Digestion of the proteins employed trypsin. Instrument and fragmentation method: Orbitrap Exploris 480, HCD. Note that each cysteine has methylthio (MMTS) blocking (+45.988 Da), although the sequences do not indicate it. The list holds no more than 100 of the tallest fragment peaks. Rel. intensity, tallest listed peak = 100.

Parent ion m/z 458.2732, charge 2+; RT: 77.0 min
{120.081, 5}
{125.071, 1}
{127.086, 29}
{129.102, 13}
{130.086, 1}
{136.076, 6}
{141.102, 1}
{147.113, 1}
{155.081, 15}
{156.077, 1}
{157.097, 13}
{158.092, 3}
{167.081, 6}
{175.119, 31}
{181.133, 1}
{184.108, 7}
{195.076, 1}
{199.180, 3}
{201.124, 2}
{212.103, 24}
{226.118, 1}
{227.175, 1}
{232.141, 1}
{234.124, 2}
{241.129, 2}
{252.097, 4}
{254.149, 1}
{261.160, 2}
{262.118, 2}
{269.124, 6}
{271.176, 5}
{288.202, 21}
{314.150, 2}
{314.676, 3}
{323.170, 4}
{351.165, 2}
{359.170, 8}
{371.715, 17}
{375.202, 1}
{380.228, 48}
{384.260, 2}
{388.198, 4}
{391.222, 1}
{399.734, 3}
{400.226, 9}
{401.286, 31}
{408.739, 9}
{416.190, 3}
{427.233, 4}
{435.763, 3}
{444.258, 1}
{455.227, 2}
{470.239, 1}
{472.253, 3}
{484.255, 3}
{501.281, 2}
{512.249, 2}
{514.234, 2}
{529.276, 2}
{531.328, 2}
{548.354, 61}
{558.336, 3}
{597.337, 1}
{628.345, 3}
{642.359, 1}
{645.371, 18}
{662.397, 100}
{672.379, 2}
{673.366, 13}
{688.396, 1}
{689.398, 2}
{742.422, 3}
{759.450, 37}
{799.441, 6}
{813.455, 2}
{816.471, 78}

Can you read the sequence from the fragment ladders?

For precursor m/z 458.2732 and charge 2+: neutral mass 914.532 Da.

y ladder (C-terminus first), start = water + proton (19.018):
y1 175.119: +156.101 = R
y2 288.202: +113.083 = L/I
y3 401.286: +113.084 = L/I
y4 548.354: +147.068 = F
y5 662.397: +114.043 = N
y6 759.450: +97.053 = P
y7 816.471: +57.021 = G
What remains between the final y ion and the whole peptide (MH+)? 99.07 = V

Beginning at a proton (1.007), read the b ions from the N-terminus:
b? 157.097: +156.090 = possibly R, or G + V (order not shown)
b? 254.149: +97.052 = P
b? 628.345: +374.196 = a gap, left open
Spacing between the final b ion and MH+ minus water: 269.18 = possibly L/I + R (order not shown)

For the matched peptide, VGPNFLLR, the calculated mass is 914.534 Da. The ladders do not distinguish L from I.

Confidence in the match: confident, 99%
Ion assignments: 120.081 [F immonium], 127.086 [GP-CO internal], 129.102 [a2+], 155.081 [GP internal], 157.097 [b2+], 158.092 [y1-NH3+], 175.119 [y1+], 184.108 [PN-CO internal], 199.180 [LL-CO internal], 212.103 [PN internal], 227.175 [LL internal], 234.124 [NF-CO internal], 254.149 [b3+], 261.160 [FL internal], 262.118 [NF internal], 269.124 [GPN internal], 271.176 [y2-NH3+], 288.202 [y2+], 351.165 [b4-NH3+], 359.170 [PNF internal], 371.715 [y6-NH3++], 375.202 [NFL internal], 380.228 [y6++], 384.260 [y3-NH3+], 400.226 [y7-NH3++], 401.286 [y3+], 408.739 [y7++], 416.190 [GPNF internal], 472.253 [PNFL internal], 531.328 [y4-NH3+], 548.354 [y4+], 628.345 [b6+], 645.371 [y5-NH3+], 662.397 [y5+], 742.422 [y6-NH3+], 759.450 [y6+], 799.441 [y7-NH3+], 816.471 [y7+]